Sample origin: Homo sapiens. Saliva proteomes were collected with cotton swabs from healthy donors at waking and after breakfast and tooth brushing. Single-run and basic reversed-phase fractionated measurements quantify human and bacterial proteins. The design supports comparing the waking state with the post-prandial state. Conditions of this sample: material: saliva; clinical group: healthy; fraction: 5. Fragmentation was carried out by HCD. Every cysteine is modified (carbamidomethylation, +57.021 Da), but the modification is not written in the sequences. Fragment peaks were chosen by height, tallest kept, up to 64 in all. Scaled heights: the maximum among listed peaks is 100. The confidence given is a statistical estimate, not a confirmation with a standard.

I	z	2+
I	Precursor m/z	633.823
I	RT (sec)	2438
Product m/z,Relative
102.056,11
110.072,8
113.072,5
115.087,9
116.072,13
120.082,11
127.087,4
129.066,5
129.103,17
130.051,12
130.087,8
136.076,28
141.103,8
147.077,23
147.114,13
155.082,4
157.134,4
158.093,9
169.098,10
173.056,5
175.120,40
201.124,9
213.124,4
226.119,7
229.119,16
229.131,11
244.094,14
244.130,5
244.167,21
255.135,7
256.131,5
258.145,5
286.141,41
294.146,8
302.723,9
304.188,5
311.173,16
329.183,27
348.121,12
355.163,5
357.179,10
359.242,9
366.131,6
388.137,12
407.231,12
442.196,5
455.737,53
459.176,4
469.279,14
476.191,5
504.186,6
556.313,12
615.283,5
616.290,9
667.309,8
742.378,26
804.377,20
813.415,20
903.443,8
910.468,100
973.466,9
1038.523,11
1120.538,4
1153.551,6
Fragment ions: 102.056 imm E, 129.066 int GA, 129.103 y1-H2O, 130.087 y1-NH3, 141.103 int AP-CO, 147.114 y1, 169.098 int AP, 173.056 int N(+0.98)G, 201.124 a2, 226.119 int PQ, 229.119 b2, 244.094 int N(+0.98)GA, 244.167 y2, 258.145 a3, 286.141 b3, 329.183 a4, 355.163 int PAGE, 357.179 b4, 442.196 int ESPQ, 455.737 y9++, 469.279 y4, 556.313 y5, 742.378 y7, 813.415 y8, 910.468 y9, 1038.523 y11, 1120.538 b12, 1153.551 y12
Proposed sequence: LN(+0.98)GAPAGESPQPK (prob. 99%)
Formula: C54H87N15O20
Monoisotopic mass: 1265.6252 Da
Cleavages seen: 10 of 12
Protein match: Protein Niban 2 (NIBAN2, Q96TA1)
Position in protein: 673-685
Taxon: Homo sapiens
Measured neutral mass: 1265.631 Da
Residues whose order the peaks leave open: G7-E8, P10-Q11